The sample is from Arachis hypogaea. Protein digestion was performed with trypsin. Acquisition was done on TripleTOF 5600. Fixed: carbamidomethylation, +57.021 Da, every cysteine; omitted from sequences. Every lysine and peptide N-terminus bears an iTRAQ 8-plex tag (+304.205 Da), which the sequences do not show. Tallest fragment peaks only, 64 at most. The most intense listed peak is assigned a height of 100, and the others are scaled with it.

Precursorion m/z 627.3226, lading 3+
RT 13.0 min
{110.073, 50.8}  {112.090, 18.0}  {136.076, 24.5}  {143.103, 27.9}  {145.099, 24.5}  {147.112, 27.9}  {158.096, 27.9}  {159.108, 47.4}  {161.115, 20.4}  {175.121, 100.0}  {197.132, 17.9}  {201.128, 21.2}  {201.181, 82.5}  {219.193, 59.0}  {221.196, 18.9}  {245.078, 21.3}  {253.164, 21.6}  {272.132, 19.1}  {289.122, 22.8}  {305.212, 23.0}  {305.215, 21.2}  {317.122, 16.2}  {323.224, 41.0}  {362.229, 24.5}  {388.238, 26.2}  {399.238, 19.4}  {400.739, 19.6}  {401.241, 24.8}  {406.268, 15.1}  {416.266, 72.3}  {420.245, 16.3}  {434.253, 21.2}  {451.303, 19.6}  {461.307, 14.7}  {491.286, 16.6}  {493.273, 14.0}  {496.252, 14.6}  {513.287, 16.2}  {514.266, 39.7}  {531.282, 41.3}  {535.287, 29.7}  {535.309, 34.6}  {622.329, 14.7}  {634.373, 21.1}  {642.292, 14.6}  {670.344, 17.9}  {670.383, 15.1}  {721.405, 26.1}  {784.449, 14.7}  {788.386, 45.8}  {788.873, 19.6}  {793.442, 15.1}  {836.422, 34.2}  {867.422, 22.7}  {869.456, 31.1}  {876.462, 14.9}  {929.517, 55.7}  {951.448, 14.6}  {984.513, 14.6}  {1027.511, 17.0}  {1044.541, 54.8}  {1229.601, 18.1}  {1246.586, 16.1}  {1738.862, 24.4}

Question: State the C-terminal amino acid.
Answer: Residue: arginine (R).

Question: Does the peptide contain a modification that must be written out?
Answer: Nope.

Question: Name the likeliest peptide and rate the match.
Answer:
1. TEVSDDELRDQLR, 99%

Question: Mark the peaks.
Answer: [(175.121, "y_1"), (416.266, "y_3"), (929.517, "y_7"), (1044.541, "y_8"), (788.386, "b_11-NH3++"), (531.282, "y_4"), (514.266, "y_4-NH3"), (535.309, "b_2"), (836.422, "b_5"), (158.096, "y_1-NH3"), (721.405, "b_4"), (305.212, "cleaved tag"), (634.373, "b_3"), (400.739, "y_6++"), (399.238, "y_3-NH3"), (1027.511, "y_8-NH3"), (513.287, "y_4-H2O"), (1246.586, "y_10"), (406.268, "b_1"), (951.448, "b_6")]

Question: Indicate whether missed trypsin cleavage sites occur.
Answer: Missed cleavages: 1; C-terminal to R9.

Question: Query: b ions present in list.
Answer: b1, b2, b3, b4, b5 and b6.